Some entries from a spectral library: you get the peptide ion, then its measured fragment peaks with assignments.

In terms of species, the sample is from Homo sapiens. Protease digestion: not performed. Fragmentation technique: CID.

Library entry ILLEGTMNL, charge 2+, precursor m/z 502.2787
199.181 7 a2+
219.134 6
227.175 14 b2+
229.118 4 y2-NH3+
233.150 4
233.165 37
246.090 4 internal-MN
246.145 13 y2+
261.160 20
281.051 3
295.237 4
299.062 4
340.259 23 b3+
360.158 5 y3-NH3+
376.186 6
377.185 41 y3+
427.728 3
429.236 3
436.265 4
436.706 10
441.308 3 a4+
447.244 3
469.302 44 b4+
470.767 3
478.233 8 y4+
483.762 4
484.270 5
484.762 10
517.243 4 y5-H2O+
518.226 6 y5-NH3+
526.323 8 b5+
535.254 41 y5+
556.299 6
609.360 11 b6-H2O+
627.372 42 b6+
628.330 7
642.345 3
646.289 3 y6-H2O+
647.272 5 y6-NH3+
664.297 43 y6+
669.386 6
671.409 3
688.343 6
725.348 7
726.334 7
740.401 9 b7-H2O+
743.358 100
755.429 4
758.412 21 b7+
759.368 5 y7-H2O+
772.355 8
777.381 9 y7+
784.497 8
786.415 3
839.454 4
854.445 7 b8-H2O+
855.432 7 b8-NH3+
856.441 7 b8-NH3+ isotope
871.447 4
872.451 41 b8+
873.447 54
886.470 6
890.426 7
891.410 5
Estimated confidence: secure

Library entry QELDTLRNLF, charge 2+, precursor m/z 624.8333
212.103 6
240.098 5 b2-H2O+
258.108 4 b2+
279.170 3 y2+
353.182 6 b3-H2O+
354.165 4 b3-NH3+
371.193 4 b3+
393.214 3 y3+
419.725 3 b7-H2O++
422.268 3
440.280 8
458.290 31
468.207 27 b4-H2O+
468.733 2
469.193 4 b4-NH3+
476.746 16 b8-H2O++
477.241 13 b8-NH3++
485.284 3 internal-TLRN
485.751 8 b8++
486.218 3 b4+
510.778 3
511.274 3
519.291 15
520.283 3
524.776 7
528.297 35
532.289 2 y4-NH3+
533.289 47 b9-H2O++
533.783 65 b9-NH3++
542.294 53 b9++
549.315 26 y4+
552.230 5
565.266 10
570.241 12 b5-NH3+
584.315 2
589.333 4
598.312 3
598.369 3
598.803 6
606.823 21
607.317 28
615.828 100 precursor-H2O++
662.399 15 y5+
664.333 4
665.315 8
683.383 11
700.353 3 b6+
713.396 3
728.373 3
746.421 4 y6-NH3+
763.447 50 y6+
826.449 3
838.444 3 b7-H2O+
839.427 13 b7-NH3+
856.453 7 b7+
861.451 4 y7-NH3+
878.474 25 y7+
935.460 3
953.470 46 b8-NH3+
970.500 7 b8+
991.559 31 y8+
1048.544 3
1049.538 3
1066.554 41 b9-NH3+
Estimated confidence: secure

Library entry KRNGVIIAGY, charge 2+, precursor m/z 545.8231
151.135 14
165.055 5
182.081 21 y1+
189.087 5
193.097 6
199.181 5
217.082 19
239.103 20 y2+
310.140 18 y3+
320.716 6
330.166 16
334.714 7 b6++
356.235 14
370.232 27
377.258 20
381.184 24
382.740 5 b7-NH3++
391.256 26 b7++
398.743 13
404.265 8
407.715 6
412.777 21
418.261 6 b8-NH3++
419.766 9
423.224 13 y4+
426.774 58 b8++
437.726 16
441.289 10
446.775 5 b9-NH3++
455.285 37 b9++
455.814 18
464.291 16
471.777 5
480.272 7
513.330 39
518.806 6
518.973 7
522.821 8
528.173 9
528.301 6
555.336 19 b5+
586.315 5
586.540 5
612.358 5
626.375 14
628.612 7
628.861 12
640.427 5 a6+
651.386 5
668.422 57 b6+
682.937 11
683.270 7
683.395 8
725.443 9
739.458 49
761.362 100
764.476 11 b7-NH3+
781.505 88 b7+
796.479 16
835.514 6 b8-NH3+
852.542 24 b8+
874.444 8
909.565 8 b9+
962.544 9 y9+
Estimated confidence: secure

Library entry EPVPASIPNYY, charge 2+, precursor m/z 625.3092
178.246 3
182.081 2 y1+
343.160 1
345.145 2 y2+
422.268 4
440.279 11
456.245 2
456.277 1
458.215 1
458.256 4
458.290 100
476.251 1 b5-H2O+
494.259 2 b5+
512.256 2
520.773 3
525.764 2
534.772 19
539.211 4 y4-NH3+
556.240 37 y4+
566.280 3
571.322 1
581.294 2 b6+
581.640 2
581.975 2
589.332 7
607.344 27
607.795 1
628.163 1
649.782 1
658.356 2
669.327 2 y5+
676.367 3 b7-H2O+
685.350 2
694.378 36 b7+
756.354 2 y6+
758.759 1
795.389 4
815.416 1
815.914 2
905.474 6 b9+
924.442 2 y8+
975.455 1
1050.523 2 b10-H2O+
1068.536 19 b10+
Estimated confidence: secure